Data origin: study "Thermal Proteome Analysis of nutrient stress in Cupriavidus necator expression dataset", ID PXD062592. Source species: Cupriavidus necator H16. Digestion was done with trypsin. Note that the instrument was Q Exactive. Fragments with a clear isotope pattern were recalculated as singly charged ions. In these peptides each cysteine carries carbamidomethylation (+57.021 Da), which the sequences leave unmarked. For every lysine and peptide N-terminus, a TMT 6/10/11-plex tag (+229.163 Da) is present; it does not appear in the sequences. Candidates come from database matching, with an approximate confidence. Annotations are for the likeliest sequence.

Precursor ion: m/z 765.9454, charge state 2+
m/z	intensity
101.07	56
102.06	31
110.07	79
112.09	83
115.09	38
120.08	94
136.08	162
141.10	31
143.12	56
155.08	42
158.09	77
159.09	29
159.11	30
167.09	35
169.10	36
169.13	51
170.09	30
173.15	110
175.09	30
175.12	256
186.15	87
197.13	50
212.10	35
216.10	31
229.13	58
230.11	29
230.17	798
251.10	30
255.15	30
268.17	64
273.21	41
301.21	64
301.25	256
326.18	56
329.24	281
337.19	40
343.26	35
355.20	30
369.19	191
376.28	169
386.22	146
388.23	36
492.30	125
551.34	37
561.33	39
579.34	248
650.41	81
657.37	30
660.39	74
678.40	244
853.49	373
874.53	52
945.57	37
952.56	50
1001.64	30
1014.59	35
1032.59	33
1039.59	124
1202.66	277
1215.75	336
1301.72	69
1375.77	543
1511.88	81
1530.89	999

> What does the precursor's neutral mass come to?
(m/z − 1.00728) × 2 = 1529.876 Da.

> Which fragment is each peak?
ion	m/z
y1	175.12
y4	386.22
y7	657.37
y9	853.49
y10	952.56
y11	1039.59
y12	1202.66
b1	329.24
b2	492.30
b3	579.34
b4	678.40
b6	874.53
b7	945.57
b8	1032.59
y1-NH3	158.09
y4-NH3	369.19
b3-H2O	561.33
b4-H2O	660.39
b8-H2O	1014.59
a1	301.25
a3	551.34
a4	650.41
p	1530.89
internal PG	155.08
internal VP-CO	169.13
internal VP	197.13
internal PGG	212.10
internal PVA	268.17
internal PVAS	355.20
imm(R-NH3)	112.09
imm(Y)	136.08
cleaved tag	230.17

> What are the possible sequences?
VYSVPVASLPGGR (99%)